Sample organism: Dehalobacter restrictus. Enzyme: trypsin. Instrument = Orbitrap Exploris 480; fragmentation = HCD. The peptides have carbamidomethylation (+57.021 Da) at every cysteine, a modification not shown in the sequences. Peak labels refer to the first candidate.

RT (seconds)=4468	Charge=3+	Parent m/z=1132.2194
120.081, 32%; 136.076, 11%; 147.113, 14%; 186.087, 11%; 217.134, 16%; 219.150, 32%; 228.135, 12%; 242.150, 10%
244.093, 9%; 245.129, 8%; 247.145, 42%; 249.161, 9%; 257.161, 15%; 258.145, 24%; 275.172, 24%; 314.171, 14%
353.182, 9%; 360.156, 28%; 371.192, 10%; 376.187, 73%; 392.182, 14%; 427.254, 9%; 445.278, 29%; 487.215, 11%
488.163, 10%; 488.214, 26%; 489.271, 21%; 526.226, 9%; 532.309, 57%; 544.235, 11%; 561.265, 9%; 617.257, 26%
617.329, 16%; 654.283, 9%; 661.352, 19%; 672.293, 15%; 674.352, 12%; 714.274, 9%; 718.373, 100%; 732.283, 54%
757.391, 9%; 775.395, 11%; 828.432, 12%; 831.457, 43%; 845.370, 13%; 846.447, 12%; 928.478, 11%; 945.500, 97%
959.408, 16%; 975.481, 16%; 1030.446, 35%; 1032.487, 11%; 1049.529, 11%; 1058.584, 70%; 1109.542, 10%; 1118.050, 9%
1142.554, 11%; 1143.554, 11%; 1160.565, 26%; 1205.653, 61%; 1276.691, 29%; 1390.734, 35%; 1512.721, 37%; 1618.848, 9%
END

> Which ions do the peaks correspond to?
{"y1 +K": 147.113, "y2 +Q": 275.172, "y4 +GI": 445.278, "y5 +S": 532.309, "y6 +E": 661.352, "y7 +G": 718.373, "y8 +L": 831.457, "y9 +N": 945.500, "y10 +L": 1058.584, "y11 +F": 1205.653, "y12 +A": 1276.691, "y13 +N": 1390.734, "y15 +DL": 1618.848, "y20^2+": 1118.050, "b2 +FV": 247.145, "b3 +E": 376.187, "b4 +I": 489.271, "b5 +Q": 617.329, "b6 +G": 674.352, "b7 +T": 775.395, "b9 +AE": 975.481, "b11 +GQ": 1160.565, "y2-H2O": 257.161, "y2-NH3": 258.145, "y9-NH3": 928.478, "y20-NH3^2+": 1109.542, "b7-H2O": 757.391, "b8-H2O": 828.432, "b11-H2O": 1142.554, "a2": 219.150, "int. QG": 186.087, "int. PF-CO": 217.134, "int. LN": 228.135, "int. IQ": 242.150, "int. DQ": 244.093, "int. PF": 245.129, "int. EIQ-H2O": 353.182, "int. PFD": 360.156, "int. EIQ": 371.192, "int. DQED": 488.163, "int. QPFD": 488.214, "int. PFDQE": 617.257, "int. PFDQED": 732.283, "F immonium": 120.081, "b11-H2O iso1": 1143.554}

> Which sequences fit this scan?
1) FVEIQGTAEGQPFDQEDLNAFLNLGESGIQK [high]

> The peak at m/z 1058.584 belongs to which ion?
The ion y10 accounts for m/z 1058.584: the last 10 residues (LNLGESGIQK), charge 1+.

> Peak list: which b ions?
b2, b3, b4, b5, b6, b7, b9 and b11.

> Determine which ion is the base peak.
m/z 718.373 is assigned as y7, that is, the last 7 residues (GESGIQK), charge 1+.